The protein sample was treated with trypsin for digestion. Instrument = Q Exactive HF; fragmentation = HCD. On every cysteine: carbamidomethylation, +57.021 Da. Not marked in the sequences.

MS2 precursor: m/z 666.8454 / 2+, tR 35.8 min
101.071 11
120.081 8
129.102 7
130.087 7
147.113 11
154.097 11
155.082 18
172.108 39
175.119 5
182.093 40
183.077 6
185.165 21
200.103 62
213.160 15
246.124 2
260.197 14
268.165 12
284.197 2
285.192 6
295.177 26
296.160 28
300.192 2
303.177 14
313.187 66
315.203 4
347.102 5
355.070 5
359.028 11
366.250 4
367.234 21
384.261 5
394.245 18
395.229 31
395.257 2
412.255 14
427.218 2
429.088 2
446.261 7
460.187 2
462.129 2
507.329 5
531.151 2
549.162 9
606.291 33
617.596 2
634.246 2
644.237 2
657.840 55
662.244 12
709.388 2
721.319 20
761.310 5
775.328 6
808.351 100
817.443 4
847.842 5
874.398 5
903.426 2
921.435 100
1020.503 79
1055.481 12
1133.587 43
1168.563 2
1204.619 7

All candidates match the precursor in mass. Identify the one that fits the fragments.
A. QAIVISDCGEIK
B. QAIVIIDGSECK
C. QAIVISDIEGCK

Candidate A, QAIVISDCGEIK. Matched ions (b and y): 13 for A, 9 for B and 11 for C.

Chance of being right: 99%
Peaks accounted for: a1 = 101.07; y1-H2O = 129.10; y1-NH3 = 130.09; y1 = 147.11; a2 = 172.11; b2-H2O = 182.09; b2-NH3 = 183.08; int(IV-CO) = 185.17; b2 = 200.10; int(IV) = 213.16; y2 = 260.20; int(AIV) = 284.20; a3 = 285.19; b3-H2O = 295.18; b3-NH3 = 296.16; int(VIS) = 300.19; b3 = 313.19; int(CGE) = 347.10; a4 = 384.26; b4-H2O = 394.25; b4-NH3 = 395.23; b4 = 412.26; y4 = 446.26; int(CGEI) = 460.19; int(DCGE) = 462.13; b5-H2O = 507.33; y5 = 606.29; precursor-H2O++ = 657.84; b7-H2O = 709.39; y6 = 721.32; y7 = 808.35; y8-H2O = 903.43; y8 = 921.44; y9 = 1020.50; b10-H2O = 1055.48; y10 = 1133.59; b11-H2O = 1168.56; y11 = 1204.62